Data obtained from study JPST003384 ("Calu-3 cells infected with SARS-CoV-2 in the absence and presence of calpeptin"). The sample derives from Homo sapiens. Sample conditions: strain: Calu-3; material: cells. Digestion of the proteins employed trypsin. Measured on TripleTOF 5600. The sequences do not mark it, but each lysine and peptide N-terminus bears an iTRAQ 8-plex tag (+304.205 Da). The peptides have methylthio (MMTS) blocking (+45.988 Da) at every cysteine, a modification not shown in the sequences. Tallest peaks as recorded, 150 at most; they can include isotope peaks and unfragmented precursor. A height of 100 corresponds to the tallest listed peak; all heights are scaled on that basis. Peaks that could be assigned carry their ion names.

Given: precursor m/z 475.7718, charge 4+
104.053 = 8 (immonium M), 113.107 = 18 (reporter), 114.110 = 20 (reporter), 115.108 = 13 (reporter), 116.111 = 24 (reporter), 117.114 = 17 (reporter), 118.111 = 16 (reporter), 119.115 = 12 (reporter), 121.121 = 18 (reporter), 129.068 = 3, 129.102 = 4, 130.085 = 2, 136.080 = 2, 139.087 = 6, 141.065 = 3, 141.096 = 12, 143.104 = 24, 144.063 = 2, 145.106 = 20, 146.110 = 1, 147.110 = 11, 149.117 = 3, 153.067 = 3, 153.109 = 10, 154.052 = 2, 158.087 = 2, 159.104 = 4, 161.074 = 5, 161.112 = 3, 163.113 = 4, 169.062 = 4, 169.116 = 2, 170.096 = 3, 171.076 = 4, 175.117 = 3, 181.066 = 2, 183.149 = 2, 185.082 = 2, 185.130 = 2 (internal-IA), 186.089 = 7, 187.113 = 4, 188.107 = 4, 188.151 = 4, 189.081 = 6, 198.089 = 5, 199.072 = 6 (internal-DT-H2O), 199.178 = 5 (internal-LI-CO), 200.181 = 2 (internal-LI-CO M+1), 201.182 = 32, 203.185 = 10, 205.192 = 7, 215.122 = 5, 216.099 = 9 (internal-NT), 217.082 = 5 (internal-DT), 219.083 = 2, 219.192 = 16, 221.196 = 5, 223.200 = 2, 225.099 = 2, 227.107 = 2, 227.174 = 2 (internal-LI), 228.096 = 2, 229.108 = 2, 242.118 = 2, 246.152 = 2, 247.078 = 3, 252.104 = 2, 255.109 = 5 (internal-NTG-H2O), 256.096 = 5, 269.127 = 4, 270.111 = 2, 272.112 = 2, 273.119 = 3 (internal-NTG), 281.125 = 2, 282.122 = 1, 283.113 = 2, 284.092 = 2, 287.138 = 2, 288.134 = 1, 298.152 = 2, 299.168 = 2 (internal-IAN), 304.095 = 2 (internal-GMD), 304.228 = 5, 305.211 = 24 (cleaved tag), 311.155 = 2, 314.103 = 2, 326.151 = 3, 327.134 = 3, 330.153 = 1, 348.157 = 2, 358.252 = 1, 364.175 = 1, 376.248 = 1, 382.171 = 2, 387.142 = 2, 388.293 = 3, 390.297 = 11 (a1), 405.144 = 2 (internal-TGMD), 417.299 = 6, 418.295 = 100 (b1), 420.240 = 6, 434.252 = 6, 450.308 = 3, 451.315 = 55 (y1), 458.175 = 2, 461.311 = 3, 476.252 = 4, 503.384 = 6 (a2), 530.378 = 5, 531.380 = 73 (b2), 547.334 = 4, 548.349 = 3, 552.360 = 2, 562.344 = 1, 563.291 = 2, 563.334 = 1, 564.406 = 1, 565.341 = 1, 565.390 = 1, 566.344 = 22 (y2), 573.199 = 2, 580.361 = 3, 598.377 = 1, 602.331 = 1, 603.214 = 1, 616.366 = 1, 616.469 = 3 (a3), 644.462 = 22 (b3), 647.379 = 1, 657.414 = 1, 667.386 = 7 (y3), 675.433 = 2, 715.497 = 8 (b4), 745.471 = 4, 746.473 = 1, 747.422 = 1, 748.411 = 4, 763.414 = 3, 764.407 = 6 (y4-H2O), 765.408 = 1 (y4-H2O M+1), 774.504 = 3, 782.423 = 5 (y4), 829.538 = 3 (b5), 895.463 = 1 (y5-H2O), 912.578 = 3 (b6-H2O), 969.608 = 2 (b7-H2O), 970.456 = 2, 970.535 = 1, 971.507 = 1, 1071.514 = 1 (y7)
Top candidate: ILIANTGMDTDK (99%)
Molecular formula: C68[13C]14H142N20[15N]2O26S
Precursor error: -0.8 ppm
Explained intensity: 57%
Bonds covered: 9 of 11
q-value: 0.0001
Protein match: T-complex protein 1 subunit beta (CCT2, P78371)
Position in protein: 237-248
Protein's organism: Homo sapiens
Precursor neutral mass: 1899.058 Da